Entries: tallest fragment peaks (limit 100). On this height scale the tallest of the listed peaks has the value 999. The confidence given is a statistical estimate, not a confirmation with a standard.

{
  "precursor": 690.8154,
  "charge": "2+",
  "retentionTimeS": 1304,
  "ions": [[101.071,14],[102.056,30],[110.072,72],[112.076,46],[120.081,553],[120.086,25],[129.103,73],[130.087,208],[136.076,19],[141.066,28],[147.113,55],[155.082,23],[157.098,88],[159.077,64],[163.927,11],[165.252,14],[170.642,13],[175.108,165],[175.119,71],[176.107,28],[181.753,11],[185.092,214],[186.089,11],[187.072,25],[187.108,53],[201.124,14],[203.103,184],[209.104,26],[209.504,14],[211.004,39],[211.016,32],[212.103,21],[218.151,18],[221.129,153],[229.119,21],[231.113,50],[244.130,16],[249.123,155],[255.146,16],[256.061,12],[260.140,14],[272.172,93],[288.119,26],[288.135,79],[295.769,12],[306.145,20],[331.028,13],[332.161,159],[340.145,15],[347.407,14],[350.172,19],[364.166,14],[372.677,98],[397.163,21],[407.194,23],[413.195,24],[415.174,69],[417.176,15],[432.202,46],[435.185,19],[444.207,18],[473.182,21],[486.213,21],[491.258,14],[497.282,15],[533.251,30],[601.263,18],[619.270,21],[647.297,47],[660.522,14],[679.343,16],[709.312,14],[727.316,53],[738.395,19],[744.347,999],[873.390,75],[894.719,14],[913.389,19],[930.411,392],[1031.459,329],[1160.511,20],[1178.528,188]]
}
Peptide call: TTFTGEPNTC[+57.0215]PR [confident]
Modified residues: carbamidomethylation on C10; Chemical formula: C57H89N17O21S; Bond coverage: 10 of 11; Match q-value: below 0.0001; Organism: Homo sapiens; Peptide ends: one end was not made by the enzyme
Fragment assignments: 102.056 = imm(E), 120.081 = imm(F), 141.066 = internal-TG-H2O, 159.077 = internal-TG, 175.108 = a2, 175.119 = y1, 185.092 = b2-H2O, 187.072 = internal-GE, 203.103 = b2, 212.103 = internal-PN, 221.129 = internal-TF-CO, 231.113 = internal-TF-H2O, 249.123 = internal-TF, 255.146 = y2-NH3, 272.172 = y2, 288.119 = internal-TGE, 288.135 = internal-FTG-H2O, 306.145 = internal-FTG, 332.161 = b3-H2O, 350.172 = b3, 364.166 = y6-NH3++, 372.677 = y6++, 407.194 = internal-TFTG, 415.174 = y3-NH3, 432.202 = y3, 435.185 = internal-FTGE, 473.182 = internal-PNTC[+57.0215], 533.251 = y4, 619.270 = b6-H2O, 647.297 = y5, 727.316 = y6-NH3, 744.347 = y6, 873.390 = y7, 913.389 = y8-NH3, 930.411 = y8, 1031.459 = y9, 1160.511 = y10-H2O, 1178.528 = y10

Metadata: Species sampled: Homo sapiens. Conditions of this sample: material: brain microvessels; extract: tryptic peptides (FASP). The protease here was trypsin. Instrument: Q Exactive HF, HCD.